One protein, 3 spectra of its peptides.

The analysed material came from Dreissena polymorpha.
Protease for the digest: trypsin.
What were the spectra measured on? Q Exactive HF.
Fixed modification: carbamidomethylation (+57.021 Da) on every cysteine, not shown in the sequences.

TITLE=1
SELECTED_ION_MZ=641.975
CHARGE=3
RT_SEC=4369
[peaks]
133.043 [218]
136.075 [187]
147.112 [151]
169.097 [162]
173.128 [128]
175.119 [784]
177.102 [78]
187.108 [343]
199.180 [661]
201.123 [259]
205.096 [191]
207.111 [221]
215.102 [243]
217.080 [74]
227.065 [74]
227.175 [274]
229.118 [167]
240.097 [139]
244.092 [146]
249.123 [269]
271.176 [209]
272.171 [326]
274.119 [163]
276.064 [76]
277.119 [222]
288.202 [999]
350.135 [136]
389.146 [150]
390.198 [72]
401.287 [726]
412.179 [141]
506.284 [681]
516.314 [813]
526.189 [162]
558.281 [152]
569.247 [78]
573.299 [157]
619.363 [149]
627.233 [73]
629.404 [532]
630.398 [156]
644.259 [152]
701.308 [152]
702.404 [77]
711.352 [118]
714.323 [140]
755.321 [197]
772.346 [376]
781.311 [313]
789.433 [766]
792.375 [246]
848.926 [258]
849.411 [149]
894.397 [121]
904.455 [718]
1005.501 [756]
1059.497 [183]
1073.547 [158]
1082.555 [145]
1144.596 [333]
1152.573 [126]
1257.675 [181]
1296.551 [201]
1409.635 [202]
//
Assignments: 175.12 (y1 +R), 288.20 (y2 +L), 401.29 (y3 +L), 516.31 (y4 +D), 629.40 (y5 +L), 789.43 (y6 +C), 904.46 (y7 +D), 1005.50 (y8 +T), 1152.57 (y9 +F), 215.10 (b2 +VD), 701.31 (b6), 772.35 (b7 +A), 271.18 (y2-17), 755.32 (b7-17), 187.11 (a2), 199.18 (LL-28 internal), 201.12 (LD-28 internal), 217.08 (TD internal), 227.18 (LL internal), 229.12 (LD internal), 249.12 (FT internal), 274.12 (CL internal), 276.06 (DC internal), 389.15 (DCL internal), 133.04 (Imm-C(cam))
Suggested sequence: VDEKDNAFTDCLDLLR 0.99

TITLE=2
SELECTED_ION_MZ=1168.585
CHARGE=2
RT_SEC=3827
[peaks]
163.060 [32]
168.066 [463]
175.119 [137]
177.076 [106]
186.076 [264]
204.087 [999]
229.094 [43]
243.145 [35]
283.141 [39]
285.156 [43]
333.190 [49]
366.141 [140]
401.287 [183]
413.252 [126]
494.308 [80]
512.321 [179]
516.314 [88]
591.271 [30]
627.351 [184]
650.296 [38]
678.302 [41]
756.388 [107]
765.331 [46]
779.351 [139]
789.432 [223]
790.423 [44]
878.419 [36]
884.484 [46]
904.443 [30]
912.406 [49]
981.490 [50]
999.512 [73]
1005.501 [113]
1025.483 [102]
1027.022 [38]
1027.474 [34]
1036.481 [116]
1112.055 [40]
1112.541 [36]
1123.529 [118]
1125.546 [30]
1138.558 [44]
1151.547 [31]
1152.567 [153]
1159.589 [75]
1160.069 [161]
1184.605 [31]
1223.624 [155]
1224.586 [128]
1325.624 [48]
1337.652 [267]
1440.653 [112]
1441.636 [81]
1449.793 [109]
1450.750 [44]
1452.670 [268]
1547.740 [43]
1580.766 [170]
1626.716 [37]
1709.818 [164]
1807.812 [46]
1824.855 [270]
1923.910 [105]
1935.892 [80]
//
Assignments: 175.12 (y1 +R), 401.29 (y3 +LL), 516.31 (y4 +D), 789.43 (y6 +CL), 904.44 (y7 +D), 1005.50 (y8 +T), 1152.57 (y9 +F), 1223.62 (y10 +A), 1337.65 (y11 +N), 1452.67 (y12 +D), 1580.77 (y13 +K), 1709.82 (y14 +E), 1824.86 (y15 +D), 1923.91 (y16 +V), 1112.06 (y19^2 +GNK), 285.16 (b3 +IGN), 413.25 (b4 +K), 512.32 (b5 +V), 627.35 (b6 +D), 756.39 (b7 +E), 884.48 (b8 +K), 999.51 (b9 +D), 1184.61 (b11 +NA), 1547.74 (b14 +FTD), 1935.89 (b17 +CLD), 1807.81 (y15-17), 494.31 (b5-18), 981.49 (b9-18), 1159.59 (precursor-18^2), 1160.07 (precursor-17^2), 243.15 (NK internal)
Suggested sequence: IGNKVDEKDNAFTDCLDLLR 0.99

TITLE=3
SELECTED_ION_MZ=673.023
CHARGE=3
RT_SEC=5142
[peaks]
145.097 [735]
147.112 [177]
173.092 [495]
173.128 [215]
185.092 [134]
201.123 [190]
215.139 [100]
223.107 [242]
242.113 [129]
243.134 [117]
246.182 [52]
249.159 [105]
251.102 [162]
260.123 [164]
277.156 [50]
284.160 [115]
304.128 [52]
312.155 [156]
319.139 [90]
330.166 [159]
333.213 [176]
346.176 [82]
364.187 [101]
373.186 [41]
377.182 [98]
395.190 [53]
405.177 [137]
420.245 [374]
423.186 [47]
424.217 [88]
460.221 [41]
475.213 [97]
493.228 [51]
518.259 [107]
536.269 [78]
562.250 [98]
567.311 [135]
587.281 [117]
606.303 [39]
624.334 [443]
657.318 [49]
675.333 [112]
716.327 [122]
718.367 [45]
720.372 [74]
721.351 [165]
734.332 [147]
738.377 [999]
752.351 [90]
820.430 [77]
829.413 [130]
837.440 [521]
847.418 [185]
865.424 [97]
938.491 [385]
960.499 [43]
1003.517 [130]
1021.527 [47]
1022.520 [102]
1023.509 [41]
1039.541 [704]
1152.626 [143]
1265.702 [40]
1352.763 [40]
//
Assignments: 147.11 (y1 +K), 246.18 (y2 +V), 333.21 (y3 +S), 420.25 (y4 +S), 567.31 (y5 +F), 284.16 (y5^2), 624.33 (y6 +G), 738.38 (y7 +N), 837.44 (y8 +V), 938.49 (y9 +T), 1039.54 (y10 +T), 1152.63 (y11 +I), 1265.70 (y12 +L), 173.09 (b2 +TA), 260.12 (b3 +S), 423.19 (b4 +Y), 536.27 (b5 +I), 752.35 (b7 +ES), 865.42 (b8 +L), 720.37 (y7-18), 721.35 (y7-17), 1021.53 (y10-18), 1022.52 (y10-17), 242.11 (b3-18), 405.18 (b4-18), 518.26 (b5-18), 734.33 (b7-18), 847.42 (b8-18), 960.50 (b9-18), 145.10 (a2), 395.19 (a4), 173.13 (SL-28 internal), 201.12 (SL internal), 215.14 (IT internal), 223.11 (SY-28 internal), 243.13 (IE internal), 249.16 (YI-28 internal), 251.10 (SY internal), 277.16 (YI internal), 312.16 (IES-18 internal), 319.14 (NGF internal), 330.17 (IES internal), 346.18 (SYI-18 internal), 364.19 (SYI internal), 493.23 (SYIE internal)
Suggested sequence: TASYIESLITTVNGFSSVK 0.99

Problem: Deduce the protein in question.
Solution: Fibrinogen C-terminal domain-containing protein (DPMN_084409, A0A9D3YBR1).

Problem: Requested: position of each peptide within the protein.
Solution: TASYIESLITTVNGFSSVK (103-121), IGNKVDEKDNAFTDCLDLLR (135-154), VDEKDNAFTDCLDLLR (139-154).

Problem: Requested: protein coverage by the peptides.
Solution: They account for 39 of the protein's 354 residues (11%).